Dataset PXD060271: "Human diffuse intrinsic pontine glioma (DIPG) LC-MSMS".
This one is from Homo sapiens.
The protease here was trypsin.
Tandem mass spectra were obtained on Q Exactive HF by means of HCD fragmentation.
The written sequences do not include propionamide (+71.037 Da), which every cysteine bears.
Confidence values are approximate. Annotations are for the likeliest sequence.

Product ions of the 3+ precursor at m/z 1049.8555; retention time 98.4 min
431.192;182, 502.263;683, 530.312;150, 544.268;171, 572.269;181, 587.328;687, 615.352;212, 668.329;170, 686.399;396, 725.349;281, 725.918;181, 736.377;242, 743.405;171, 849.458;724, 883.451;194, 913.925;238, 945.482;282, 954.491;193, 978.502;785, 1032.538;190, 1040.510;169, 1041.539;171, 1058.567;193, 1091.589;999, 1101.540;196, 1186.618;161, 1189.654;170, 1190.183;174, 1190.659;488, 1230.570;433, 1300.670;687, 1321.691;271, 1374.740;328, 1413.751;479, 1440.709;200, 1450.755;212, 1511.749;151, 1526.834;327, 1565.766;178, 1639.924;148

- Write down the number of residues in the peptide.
  Residues: 27.

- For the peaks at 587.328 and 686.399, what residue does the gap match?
  The residue mass of valine (V) is 99.068, which matches the gap of 99.071.

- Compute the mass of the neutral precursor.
  That works out to 3146.545 Da: (m/z − 1.00728) × 3.

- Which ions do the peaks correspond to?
  1091.589 (y9), 978.502 (y8), 849.458 (y7), 587.328 (y5), 1190.659 (y10), 1230.570 (b10), 686.399 (y6), 1321.691 (y11), 736.377 (b6), 913.925 (b16^2), 1450.755 (y12), 1440.709 (b12), 1101.540 (b9), 883.451 (b7), 954.491 (b8), 1565.766 (y13), 1511.749 (b13), 530.312 (y4)

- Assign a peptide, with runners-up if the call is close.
  IHEWGLFAM(ox)EPIAADEMVIEYVGQNIR
Probability correct: 0.99
Also possible: none

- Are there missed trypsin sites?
  The peptide contains none.

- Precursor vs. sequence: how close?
  The m/z calculates to 1049.8475, so the error is +7.7 ppm.

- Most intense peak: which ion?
  The ion y9 accounts for m/z 1091.589: the last 9 residues (IEYVGQNIR), charge 1+.

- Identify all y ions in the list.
  y4, y5, y6, y7, y8, y9, y10, y11, y12 and y13.